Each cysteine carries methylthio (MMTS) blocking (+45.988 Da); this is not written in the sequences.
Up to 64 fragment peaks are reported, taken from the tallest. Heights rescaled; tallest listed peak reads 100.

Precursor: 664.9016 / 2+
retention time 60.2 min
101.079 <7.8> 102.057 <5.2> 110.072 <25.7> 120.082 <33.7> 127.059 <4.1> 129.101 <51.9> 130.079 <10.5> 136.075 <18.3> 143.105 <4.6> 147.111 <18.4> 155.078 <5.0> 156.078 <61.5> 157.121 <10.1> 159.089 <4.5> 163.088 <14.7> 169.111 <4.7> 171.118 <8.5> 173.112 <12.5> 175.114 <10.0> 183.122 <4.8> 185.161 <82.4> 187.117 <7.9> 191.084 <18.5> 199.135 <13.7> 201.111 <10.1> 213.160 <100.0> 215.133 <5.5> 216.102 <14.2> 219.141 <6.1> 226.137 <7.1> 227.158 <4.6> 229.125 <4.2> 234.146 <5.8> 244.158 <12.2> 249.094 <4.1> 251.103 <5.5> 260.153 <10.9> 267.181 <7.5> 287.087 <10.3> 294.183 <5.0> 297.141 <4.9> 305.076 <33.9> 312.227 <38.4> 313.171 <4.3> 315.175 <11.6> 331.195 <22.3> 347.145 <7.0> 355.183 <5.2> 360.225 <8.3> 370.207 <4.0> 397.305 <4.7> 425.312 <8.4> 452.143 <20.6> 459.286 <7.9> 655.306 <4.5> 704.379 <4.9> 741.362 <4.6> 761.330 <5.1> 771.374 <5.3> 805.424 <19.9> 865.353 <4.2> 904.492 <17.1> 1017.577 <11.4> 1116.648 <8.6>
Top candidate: LVVLVTNMKPSK
Assignment confidence: 0.99
Chemical formula: C60H109N15O16S; Precursor mass error: -0.8 ppm; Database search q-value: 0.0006; Observed mass: 1327.789 Da
Peak labels:
- 213.160: b2
- 129.101: y1-18
- 312.227: b3
- 331.195: y3
- 805.424: y7
- 147.111: y1
- 904.492: y8
- 1017.577: y9
- 1116.648: y10
- 425.312: b4
- 459.286: y4
- 234.146: y2
- 704.379: y6

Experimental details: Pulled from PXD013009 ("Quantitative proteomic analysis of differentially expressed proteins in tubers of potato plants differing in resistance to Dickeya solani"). Source species: Solanum tuberosum. Experimental condition: material: tuber tissue. Enzymatic digestion was performed using trypsin. The spectra were recorded on Q Exactive.